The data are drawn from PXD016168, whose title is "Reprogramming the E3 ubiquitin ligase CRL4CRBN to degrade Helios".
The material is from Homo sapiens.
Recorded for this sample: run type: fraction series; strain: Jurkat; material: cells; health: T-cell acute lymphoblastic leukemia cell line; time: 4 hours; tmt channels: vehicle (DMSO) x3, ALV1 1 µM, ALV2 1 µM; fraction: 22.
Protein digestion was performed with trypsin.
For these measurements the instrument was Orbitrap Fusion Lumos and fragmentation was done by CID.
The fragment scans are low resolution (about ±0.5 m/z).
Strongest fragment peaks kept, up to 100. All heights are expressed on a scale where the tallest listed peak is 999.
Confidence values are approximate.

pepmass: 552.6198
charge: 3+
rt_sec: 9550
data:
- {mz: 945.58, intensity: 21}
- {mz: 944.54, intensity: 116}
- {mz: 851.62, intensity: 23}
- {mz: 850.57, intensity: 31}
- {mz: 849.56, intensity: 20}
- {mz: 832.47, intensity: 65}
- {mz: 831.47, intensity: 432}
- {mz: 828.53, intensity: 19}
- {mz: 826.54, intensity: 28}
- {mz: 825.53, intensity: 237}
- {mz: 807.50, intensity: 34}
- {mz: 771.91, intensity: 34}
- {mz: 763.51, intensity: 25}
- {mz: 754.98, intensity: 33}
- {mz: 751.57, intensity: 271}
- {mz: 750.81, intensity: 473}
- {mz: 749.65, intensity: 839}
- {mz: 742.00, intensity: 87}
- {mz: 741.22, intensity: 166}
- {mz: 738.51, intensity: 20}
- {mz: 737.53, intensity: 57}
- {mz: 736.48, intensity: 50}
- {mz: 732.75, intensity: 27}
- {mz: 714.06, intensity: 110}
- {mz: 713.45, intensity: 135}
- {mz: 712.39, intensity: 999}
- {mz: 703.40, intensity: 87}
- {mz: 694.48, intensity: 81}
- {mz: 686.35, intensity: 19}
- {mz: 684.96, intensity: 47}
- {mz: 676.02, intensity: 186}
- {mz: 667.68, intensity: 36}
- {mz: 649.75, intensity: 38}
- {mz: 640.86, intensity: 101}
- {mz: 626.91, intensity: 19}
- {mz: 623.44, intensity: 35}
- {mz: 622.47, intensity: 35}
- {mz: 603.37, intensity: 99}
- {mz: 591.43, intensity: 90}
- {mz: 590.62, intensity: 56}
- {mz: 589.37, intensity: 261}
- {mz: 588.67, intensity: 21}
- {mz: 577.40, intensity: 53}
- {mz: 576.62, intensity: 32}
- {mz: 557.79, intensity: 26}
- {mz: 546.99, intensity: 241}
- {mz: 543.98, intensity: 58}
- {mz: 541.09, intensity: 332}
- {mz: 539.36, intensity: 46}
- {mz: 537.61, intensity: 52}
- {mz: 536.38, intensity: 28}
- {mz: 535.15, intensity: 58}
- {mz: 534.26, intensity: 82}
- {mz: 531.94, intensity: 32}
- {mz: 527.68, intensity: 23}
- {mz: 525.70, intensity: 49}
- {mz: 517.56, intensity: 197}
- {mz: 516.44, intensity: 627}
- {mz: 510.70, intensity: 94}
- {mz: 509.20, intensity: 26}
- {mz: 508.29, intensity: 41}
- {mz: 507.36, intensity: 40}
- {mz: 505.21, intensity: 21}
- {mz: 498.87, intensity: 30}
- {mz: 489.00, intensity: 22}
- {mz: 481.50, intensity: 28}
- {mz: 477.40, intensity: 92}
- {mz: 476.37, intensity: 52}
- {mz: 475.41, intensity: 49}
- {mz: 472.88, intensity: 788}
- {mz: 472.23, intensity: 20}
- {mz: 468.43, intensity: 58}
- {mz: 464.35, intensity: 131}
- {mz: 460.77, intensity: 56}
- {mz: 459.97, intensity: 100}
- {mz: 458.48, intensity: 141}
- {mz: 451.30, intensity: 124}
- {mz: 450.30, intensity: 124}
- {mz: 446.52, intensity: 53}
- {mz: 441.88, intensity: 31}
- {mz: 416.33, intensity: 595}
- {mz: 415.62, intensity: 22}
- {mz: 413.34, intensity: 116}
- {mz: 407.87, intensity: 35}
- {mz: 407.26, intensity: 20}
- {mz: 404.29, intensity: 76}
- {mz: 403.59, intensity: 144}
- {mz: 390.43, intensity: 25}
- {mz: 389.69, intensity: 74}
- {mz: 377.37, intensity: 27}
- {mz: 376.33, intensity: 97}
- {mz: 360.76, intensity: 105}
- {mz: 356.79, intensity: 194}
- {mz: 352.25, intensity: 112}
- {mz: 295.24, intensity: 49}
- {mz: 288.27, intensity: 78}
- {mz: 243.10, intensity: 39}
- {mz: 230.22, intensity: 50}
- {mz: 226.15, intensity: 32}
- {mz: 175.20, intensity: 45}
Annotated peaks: 712.39 y5 | 472.88 b6^2+ | 416.33 b5^2+ | 831.47 b5 | 589.37 b3 | 546.99 prec-H2O^3+ | 825.53 y6 | 356.79 y5^2+ | 676.02 b9-H2O^2+ | 713.45 y5 isotope | 451.30 y3 | 413.34 y6^2+ | 944.54 b6 | 352.25 b4^2+ | 603.37 b8^2+ | 477.40 y7^2+ | 703.40 b4 | 534.26 y8^2+ or y4-H2O | 288.27 y2 | 832.47 b5 isotope | 175.20 y1 | 826.54 y6 isotope | 945.58 b6 isotope
Hits:
1. [TMT6plex]-DLMNQLC[Carbamidomethyl]TYIR - almost certain
Mods: a TMT 6/10/11-plex tag on the N-terminus and carbamidomethylation on C7; Formula: C68[13C]4H119N18[15N]O21S2; Calculated mass: 1654.8374 Da; Error: +0.1 ppm; Explained intensity: 44%; Bonds covered: 7 of 10; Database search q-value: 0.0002; Source protein: RNA N(6)-adenosine-methyltransferase METTL16 (METTL16, Q86W50); Protein positions: 542-552; Taxon: Homo sapiens; Observed mass: 1654.838 Da; Residues the ladder does not order: D1-M3, C7-T8